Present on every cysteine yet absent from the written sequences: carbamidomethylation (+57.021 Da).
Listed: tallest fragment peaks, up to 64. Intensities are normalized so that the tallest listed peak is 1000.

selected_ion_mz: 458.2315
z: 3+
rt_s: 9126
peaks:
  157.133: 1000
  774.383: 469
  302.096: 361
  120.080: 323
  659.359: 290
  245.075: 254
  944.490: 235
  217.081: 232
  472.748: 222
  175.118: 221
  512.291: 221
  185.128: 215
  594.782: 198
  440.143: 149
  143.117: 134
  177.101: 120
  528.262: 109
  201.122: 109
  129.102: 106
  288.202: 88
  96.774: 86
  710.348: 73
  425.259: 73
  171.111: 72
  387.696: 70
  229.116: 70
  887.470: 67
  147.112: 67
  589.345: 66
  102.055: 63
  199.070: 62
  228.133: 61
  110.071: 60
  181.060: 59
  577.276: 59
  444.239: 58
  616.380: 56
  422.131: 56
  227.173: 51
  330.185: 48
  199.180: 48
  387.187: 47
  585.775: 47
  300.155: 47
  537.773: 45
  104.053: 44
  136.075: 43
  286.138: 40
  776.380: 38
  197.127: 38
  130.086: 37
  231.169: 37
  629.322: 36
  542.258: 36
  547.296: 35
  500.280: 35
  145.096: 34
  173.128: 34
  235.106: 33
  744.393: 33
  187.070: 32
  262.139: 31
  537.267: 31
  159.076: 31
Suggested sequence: AIDEGLDFSHLR (confidence 50%) or ALDEGLDFSHLR (confidence 50%)
Observed mass: 1371.673 Da
Matched peaks (first sequence):
| m/z | ion |
|---|---|
| 175.118 | y1 |
| 288.202 | y2 |
| 425.259 | y3 |
| 512.291 | y4 |
| 659.359 | y5 |
| 330.185 | y5++ |
| 774.383 | y6 |
| 387.696 | y6++ |
| 887.470 | y7 |
| 444.239 | y7++ |
| 944.490 | y8 |
| 472.748 | y8++ |
| 537.267 | y9++ |
| 594.782 | y10++ |
| 185.128 | b2 |
| 300.155 | b3 |
| 528.262 | y9-H2O++ |
| 585.775 | y10-H2O++ |
| 157.133 | a2 |
| 143.117 | int GL-CO |
| 159.076 | int EG-CO |
| 171.111 | int GL |
| 187.070 | int EG |
| 201.122 | int ID-CO |
| 217.081 | int DE-CO |
| 229.116 | int ID |
| 235.106 | int FS |
| 245.075 | int DE |
| 286.138 | int GLD |
| 302.096 | int DEG |
| 102.055 | immonium E |
| 110.071 | immonium H |
| 120.080 | immonium F |

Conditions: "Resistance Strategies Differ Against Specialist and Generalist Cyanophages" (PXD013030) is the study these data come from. Sample details: organism: Synechococcus; treatment: cyanophage infection. Protein digestion was performed with trypsin. These are HCD spectra acquired on Q Exactive.